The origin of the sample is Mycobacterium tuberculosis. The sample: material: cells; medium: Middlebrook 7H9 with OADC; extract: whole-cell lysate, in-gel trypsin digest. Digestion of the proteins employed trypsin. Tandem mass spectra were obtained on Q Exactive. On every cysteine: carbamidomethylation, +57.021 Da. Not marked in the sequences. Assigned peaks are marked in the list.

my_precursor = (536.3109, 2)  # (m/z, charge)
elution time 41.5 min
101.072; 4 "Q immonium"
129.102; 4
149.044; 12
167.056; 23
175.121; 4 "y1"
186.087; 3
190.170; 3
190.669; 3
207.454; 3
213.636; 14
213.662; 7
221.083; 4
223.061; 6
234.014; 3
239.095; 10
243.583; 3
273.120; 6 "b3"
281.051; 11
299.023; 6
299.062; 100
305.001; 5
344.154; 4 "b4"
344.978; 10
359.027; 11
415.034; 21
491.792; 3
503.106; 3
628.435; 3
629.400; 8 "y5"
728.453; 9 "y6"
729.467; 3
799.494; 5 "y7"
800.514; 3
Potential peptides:
1. SGQAVVELLR - fairly high
Modifications: none; Explained intensity: 13%; From protein: Dihydroxy-acid dehydratase (ilvD, P9WKJ5); Order not fixed by the main ion series: S1-Q3, V6-L9